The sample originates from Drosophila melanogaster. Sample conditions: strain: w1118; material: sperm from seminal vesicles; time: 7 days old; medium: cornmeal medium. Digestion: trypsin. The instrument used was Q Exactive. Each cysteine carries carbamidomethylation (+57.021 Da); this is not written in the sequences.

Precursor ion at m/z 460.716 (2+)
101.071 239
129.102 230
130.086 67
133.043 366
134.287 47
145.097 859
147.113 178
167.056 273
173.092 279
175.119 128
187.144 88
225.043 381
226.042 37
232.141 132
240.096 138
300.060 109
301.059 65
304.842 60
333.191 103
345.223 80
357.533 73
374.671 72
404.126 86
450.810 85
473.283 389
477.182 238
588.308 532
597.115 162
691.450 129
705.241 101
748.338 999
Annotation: [(175.119, "y1 +R"), (232.141, "y2 +G"), (345.223, "y3 +L"), (473.283, "y4 +Q"), (588.308, "y5 +D"), (748.338, "y6 +C"), (374.671, "y6^2"), (173.092, "b2 +TA"), (145.097, "a2"), (101.071, "imm(Q)"), (133.043, "imm(C(cam))")]
Sequence: TACDQLGR [near certain]
PTMs: only the fixed ones | Molecular formula: C35H61N13O14S | Calculated mass: 919.4182 Da | Cleavages seen: 6 of 7 | Observed mass: 919.417 Da